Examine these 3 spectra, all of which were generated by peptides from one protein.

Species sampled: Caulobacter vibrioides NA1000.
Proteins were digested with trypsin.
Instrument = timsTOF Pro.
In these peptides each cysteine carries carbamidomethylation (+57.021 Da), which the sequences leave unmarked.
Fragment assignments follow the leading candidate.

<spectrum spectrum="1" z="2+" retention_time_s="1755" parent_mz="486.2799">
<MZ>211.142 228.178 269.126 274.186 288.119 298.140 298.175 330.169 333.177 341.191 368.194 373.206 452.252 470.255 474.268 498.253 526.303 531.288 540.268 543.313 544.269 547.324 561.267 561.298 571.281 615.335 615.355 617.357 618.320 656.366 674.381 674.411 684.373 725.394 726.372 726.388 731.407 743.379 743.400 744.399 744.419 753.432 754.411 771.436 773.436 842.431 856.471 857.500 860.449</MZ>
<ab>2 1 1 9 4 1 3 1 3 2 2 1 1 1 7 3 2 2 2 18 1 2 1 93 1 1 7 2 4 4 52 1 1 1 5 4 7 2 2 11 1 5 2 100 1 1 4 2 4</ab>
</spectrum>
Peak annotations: 274.186 y_2 +VR | 474.268 y_4 +AE | 561.298 y_5 +S | 674.381 y_6 +L | 771.436 y_7 +P | 298.175 b_3 +SIP | 544.269 y_5-NH3 | 656.366 y_6-H2O | 754.411 y_7-NH3 | 211.142 int. IP | 288.119 int. SAE | 498.253 int. PLSAE
Putative peptide: SIPLSAEVR (99%)
Likely also present: IEISELNR (2+, m/z 487.27): 531.288 y_4 | 618.320 y_5 | 731.407 y_6 | 860.449 y_7

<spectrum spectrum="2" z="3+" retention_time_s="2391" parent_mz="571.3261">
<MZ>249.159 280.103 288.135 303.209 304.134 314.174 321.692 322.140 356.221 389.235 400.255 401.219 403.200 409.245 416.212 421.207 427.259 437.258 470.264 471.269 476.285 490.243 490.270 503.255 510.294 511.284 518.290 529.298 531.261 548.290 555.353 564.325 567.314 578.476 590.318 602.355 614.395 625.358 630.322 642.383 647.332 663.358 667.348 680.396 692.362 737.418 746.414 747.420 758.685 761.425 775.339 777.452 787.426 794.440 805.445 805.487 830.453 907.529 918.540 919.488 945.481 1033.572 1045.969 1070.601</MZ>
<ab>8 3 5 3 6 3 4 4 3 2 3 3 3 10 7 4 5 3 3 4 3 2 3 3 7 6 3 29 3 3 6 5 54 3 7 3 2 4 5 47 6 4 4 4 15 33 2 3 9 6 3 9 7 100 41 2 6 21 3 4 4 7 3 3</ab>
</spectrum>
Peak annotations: 409.245 y_3 +YVK | 510.294 y_4 +T | 567.314 y_5 +G | 680.396 y_6 +I | 737.418 y_7 +G | 794.440 y_8 +G | 907.529 y_9 +L | 1070.601 y_10 +Y | 416.212 b_4 | 529.298 b_5 +L | 642.383 b_6 +L | 321.692 b_6^2+ | 805.445 b_7 +Y | 918.540 b_8 +L | 511.284 b_5-H2O | 625.358 b_6-NH3 | 787.426 b_7-H2O | 564.325 b_11-H2O^2+ | 777.452 a_7 | 314.174 int. AEL | 322.140 int. GTY | 356.221 int. ELL | 421.207 int. GTYV | 427.259 int. AELL
Putative peptide: SKAELLYLGGIGTYVK (99%)
Likely also present: TWIFKGEVLEHDPMALDKR (4+, m/z 572.05): 288.135 b_2 | 401.219 b_3 | 548.290 b_4 | 830.453 y_7 | 945.481 y_8

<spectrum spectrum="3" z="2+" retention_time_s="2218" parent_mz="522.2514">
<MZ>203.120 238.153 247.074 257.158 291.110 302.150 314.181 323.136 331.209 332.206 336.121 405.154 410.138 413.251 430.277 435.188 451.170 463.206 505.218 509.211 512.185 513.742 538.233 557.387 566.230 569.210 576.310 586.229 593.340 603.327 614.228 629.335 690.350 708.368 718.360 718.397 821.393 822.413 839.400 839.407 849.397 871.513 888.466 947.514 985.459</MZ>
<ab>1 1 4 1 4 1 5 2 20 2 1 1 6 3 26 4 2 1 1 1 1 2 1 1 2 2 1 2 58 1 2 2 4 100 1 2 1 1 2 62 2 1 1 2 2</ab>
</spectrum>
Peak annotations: 331.209 y_3 +GVR | 430.277 y_4 +V | 593.340 y_5 +Y | 708.368 y_6 +D | 839.407 y_7 +M | 614.228 b_5 | 257.158 y_2-NH3 | 314.181 y_3-NH3 | 413.251 y_4-NH3 | 576.310 y_5-NH3 | 821.393 y_7-H2O | 586.229 a_5 | 513.742 precursor-NH3^2+ | 247.074 int. MD | 410.138 int. MDY | 435.188 int. DYVG
Putative peptide: GFMDYVGVR (99%)

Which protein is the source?
NAD-specific glutamate dehydrogenase GdhZ (gdhZ, A0A0H3C571).